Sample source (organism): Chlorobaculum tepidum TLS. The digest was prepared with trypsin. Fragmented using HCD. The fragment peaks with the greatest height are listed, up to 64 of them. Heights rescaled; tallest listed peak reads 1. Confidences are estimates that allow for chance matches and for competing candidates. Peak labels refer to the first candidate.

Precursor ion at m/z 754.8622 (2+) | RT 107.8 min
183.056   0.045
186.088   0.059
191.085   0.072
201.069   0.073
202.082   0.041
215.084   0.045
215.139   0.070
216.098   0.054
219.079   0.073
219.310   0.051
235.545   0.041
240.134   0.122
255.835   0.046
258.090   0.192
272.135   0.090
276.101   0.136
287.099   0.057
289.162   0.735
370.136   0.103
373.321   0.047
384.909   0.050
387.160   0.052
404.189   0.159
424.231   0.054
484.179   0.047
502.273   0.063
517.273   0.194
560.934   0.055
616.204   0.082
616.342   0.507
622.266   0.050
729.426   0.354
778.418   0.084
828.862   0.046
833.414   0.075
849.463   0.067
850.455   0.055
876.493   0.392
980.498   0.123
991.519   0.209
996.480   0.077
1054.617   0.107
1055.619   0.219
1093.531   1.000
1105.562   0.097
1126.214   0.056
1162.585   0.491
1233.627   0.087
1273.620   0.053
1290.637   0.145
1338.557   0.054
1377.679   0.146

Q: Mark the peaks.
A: internal GAG 186.088 | a_2 191.085 | b_2-H2O 201.069 | internal SGA 216.098 | b_2 219.079 | b_3-H2O 258.090 | y_2-NH3 272.135 | b_3 276.101 | internal GND 287.099 | y_2 289.162 | y_3-NH3 387.160 | y_3 404.189 | y_4 517.273 | b_7-NH3 616.204 | y_5 616.342 | y_6 729.426 | y_7 876.493 | y_8 991.519 | y_9 1105.562 | y_10 1162.585 | y_11 1233.627 | y_12-NH3 1273.620 | y_12 1290.637 | y_13 1377.679

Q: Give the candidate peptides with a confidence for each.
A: MSGAGNDFIVIDNR - 99%

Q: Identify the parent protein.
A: Diaminopimelate epimerase (dapF, Q8KAX9), residues 1 to 14.

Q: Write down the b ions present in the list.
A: b2 and b3.